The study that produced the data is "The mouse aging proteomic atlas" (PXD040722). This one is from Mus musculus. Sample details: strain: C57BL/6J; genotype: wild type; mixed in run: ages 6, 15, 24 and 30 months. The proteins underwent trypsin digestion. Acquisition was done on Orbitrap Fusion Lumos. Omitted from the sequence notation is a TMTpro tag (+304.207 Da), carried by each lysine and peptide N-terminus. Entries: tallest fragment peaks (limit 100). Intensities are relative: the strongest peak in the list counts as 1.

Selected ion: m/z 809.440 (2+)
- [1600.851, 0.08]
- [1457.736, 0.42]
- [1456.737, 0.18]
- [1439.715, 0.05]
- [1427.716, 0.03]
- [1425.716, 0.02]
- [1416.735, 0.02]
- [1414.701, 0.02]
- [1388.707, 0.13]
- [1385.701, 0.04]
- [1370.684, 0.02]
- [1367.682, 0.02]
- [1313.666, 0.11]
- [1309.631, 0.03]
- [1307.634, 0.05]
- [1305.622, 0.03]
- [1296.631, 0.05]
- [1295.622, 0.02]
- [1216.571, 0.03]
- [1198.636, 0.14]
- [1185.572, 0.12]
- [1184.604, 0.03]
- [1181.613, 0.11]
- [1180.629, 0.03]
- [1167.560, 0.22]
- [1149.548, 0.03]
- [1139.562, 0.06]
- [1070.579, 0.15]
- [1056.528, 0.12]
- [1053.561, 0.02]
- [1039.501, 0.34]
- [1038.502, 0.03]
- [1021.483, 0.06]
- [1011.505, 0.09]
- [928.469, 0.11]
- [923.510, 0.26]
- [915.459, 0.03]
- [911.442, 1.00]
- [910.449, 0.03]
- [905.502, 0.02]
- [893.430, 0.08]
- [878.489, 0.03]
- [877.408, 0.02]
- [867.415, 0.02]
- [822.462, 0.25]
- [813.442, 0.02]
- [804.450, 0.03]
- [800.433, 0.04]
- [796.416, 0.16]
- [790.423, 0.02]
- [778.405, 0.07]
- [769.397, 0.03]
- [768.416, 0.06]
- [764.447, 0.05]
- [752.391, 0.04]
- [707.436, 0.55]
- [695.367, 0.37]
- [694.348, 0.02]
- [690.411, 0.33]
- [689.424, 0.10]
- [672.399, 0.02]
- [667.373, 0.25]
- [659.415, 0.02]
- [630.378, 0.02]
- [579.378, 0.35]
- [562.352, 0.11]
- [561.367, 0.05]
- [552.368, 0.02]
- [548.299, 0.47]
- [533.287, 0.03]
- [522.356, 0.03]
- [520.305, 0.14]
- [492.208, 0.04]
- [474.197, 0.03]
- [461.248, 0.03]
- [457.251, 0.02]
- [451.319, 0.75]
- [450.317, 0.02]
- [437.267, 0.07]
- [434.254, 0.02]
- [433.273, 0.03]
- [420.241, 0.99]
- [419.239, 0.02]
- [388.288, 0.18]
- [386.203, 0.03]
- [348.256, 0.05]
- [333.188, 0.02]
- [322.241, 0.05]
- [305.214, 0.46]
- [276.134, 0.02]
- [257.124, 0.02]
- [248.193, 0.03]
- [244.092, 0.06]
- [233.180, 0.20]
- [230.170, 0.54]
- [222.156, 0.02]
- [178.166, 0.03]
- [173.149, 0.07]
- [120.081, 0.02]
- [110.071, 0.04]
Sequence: DQFTDQQK, 0.99
Calculated monoisotopic mass: 1616.8655 Da
Bond coverage: 7 of 7
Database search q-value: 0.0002
From protein: Unconventional myosin-Ib (Myo1b, P46735)
Location: 899-906
Protein's organism: Mus musculus
Observed mass: 1616.865 Da
Peak assignments: imm. F (120.081) | internal DQ (244.092) | internal QQ (257.124) | internal QF (276.134) | cleaved tag (305.214) | b1 (420.241) | y1 (451.319) | internal QFTD (492.208) | a2 (520.305) | b2 (548.299) | y2-H2O (561.367) | y2-NH3 (562.352) | y2 (579.378) | a3 (667.373) | y3-H2O (689.424) | y3-NH3 (690.411) | b3 (695.367) | y3 (707.436) | a4 (768.416) | b4-H2O (778.405) | b4 (796.416) | precursor-H2O 2+ (800.433) | y4-H2O (804.450) | y4 (822.462) | b5-H2O (893.430) | y5-H2O (905.502) | b5 (911.442) | y5 (923.510) | a6 (1011.505) | b6-H2O (1021.483) | b6 (1039.501) | y6-NH3 (1053.561) | y6 (1070.579) | a7 (1139.562) | b7-H2O (1149.548) | b7 (1167.560) | y7-H2O (1180.629) | y7-NH3 (1181.613) | y7 (1198.636)